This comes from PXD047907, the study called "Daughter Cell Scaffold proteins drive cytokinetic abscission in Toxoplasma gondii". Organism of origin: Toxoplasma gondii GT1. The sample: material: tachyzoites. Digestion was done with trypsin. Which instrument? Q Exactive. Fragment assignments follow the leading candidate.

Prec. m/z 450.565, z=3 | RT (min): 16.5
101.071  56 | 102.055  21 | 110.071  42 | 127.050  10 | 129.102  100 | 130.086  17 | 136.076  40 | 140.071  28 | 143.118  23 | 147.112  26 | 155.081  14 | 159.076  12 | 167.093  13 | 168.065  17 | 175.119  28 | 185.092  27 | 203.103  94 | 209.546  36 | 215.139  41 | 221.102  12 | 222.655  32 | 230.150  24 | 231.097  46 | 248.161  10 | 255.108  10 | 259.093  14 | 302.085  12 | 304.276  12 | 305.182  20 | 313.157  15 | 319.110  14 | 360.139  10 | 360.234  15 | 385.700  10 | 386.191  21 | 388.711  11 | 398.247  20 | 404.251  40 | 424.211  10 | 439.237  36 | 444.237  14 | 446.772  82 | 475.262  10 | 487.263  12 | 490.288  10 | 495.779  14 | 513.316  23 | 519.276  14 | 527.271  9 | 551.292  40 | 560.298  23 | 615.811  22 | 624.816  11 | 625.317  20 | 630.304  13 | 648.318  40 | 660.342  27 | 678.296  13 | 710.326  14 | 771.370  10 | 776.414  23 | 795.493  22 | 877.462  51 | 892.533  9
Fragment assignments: 102.055: imm E | 129.102: y1-H2O | 130.086: y1-NH3 | 147.112: y1 | 203.103: a2 | 230.150: y2-H2O | 231.097: b2 | 248.161: y2 | 305.182: y3 | 360.139: b3 | 388.711: y7++ | 404.251: y4 | 439.237: y8++ | 487.263: y9-NH3++ | 495.779: y9++ | 519.276: y5 | 551.292: y10-H2O++ | 560.298: y10++ | 615.811: y11-H2O++ | 624.816: y11++ | 630.304: y6-H2O | 648.318: y6 | 776.414: y7 | 877.462: y8
Candidate peptides: {"TEEITKEDVGTK": "very strong, 99%"}
Modified residues: none | Formula: C56H96N14O24 | Calculated mass: 1348.6722 Da | Share of listed intensity explained: 46% | Bonds covered: 11 of 11 | Taxon: Toxoplasma gondii | Measured neutral mass: 1348.673 Da | Order taken from the database: none